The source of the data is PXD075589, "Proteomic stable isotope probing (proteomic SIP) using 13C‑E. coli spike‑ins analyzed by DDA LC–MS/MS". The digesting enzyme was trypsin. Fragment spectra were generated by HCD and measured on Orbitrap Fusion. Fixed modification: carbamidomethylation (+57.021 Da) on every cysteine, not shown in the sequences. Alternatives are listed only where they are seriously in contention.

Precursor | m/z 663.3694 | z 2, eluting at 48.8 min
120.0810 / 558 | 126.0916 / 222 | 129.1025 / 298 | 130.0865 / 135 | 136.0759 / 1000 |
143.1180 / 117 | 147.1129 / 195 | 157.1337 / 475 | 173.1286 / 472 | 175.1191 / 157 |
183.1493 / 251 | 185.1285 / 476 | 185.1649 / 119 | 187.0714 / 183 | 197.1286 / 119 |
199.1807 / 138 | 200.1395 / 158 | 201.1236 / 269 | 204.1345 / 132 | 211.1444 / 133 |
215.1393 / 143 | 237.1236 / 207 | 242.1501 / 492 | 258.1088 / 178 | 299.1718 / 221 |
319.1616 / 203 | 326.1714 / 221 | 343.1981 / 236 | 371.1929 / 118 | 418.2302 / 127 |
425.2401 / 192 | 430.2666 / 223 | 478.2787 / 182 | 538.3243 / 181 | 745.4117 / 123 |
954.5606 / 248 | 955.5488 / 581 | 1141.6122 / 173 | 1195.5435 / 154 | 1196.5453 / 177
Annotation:
147.1129  y(1)+
204.1345  y(2)+
319.1616  y(3)+
418.2302  y(4)+
745.4117  y(7)+
955.5488  y(9)+
478.2787  y(9)++
1141.6122  y(11)+
185.1285  b(2)+
242.1501  b(3)+
371.1929  b(4)+
129.1025  y(1)-H2O+
130.0865  y(1)-NH3+
157.1337  a(2)+
343.1981  a(4)+
258.1088  internal-AGE
326.1714  internal-PID
425.2401  internal-PIDV
538.3243  internal-PIDVL
Assignment: LAGEPIDVLVN(+0.98)GK, probability 99%
Mods: deamidation on N11; Formula: C59H100N14O20; Calculated monoisotopic mass: 1324.7238 Da; Precursor mass error: +0.3 ppm; Bonds covered: 8 of 12; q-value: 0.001; Observed mass: 1324.724 Da